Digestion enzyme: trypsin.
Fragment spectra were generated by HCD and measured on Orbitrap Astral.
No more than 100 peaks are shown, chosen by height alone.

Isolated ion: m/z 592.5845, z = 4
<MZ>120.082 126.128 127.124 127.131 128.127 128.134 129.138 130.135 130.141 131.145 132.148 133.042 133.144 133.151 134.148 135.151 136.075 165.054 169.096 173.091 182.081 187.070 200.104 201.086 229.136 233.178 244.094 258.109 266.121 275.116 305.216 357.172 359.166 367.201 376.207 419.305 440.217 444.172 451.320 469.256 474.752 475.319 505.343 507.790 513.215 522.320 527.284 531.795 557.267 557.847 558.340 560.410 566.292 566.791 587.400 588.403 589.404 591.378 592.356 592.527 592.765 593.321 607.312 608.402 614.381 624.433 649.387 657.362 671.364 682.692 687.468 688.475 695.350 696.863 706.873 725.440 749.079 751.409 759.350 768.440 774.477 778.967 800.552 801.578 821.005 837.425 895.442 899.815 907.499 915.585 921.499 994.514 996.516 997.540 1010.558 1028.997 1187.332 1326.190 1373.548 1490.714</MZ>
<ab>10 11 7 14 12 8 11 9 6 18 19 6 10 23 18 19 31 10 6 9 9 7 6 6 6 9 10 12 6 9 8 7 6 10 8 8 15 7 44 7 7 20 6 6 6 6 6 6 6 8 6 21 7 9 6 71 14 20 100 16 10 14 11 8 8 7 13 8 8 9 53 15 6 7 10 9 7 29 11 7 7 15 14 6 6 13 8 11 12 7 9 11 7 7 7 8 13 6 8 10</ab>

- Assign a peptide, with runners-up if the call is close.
  #1 (tmtpro)-LGLVLDQAEAEGVC(cam)R(cit)K(tmtpro) (prob. 90%)

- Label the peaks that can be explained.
  126.128 -> reporter ion | 127.124 -> reporter ion | 127.131 -> reporter ion | 128.127 -> reporter ion | 128.134 -> reporter ion | 129.138 -> reporter ion | 130.135 -> reporter ion | 130.141 -> reporter ion | 131.145 -> reporter ion | 132.148 -> reporter ion | 133.042 -> immonium C(cam) | 133.144 -> reporter ion | 133.151 -> reporter ion | 134.148 -> reporter ion | 135.151 -> reporter ion | 258.109 -> AEG internal | 305.216 -> tag ion | 376.207 -> y_3-NH3²⁺ | 444.172 -> DQAE internal | 451.320 -> y_1 | 475.319 -> b_2 | 527.284 -> y_6²⁺ | 560.410 -> a_3 | 588.403 -> b_3 | 589.404 -> b_3+i | 608.402 -> y_2 | 687.468 -> b_4 | 688.475 -> b_4+i | 751.409 -> y_3-NH3 | 768.440 -> y_3 | 800.552 -> b_5 | 907.499 -> y_5-NH3 | 915.585 -> b_6

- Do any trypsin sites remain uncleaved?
  No.

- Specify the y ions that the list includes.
  y1, y2, y3 and y6.

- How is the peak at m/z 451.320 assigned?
  Ion: y_1. m/z: 451.320. Corresponds to the last residue (K), charge 1+.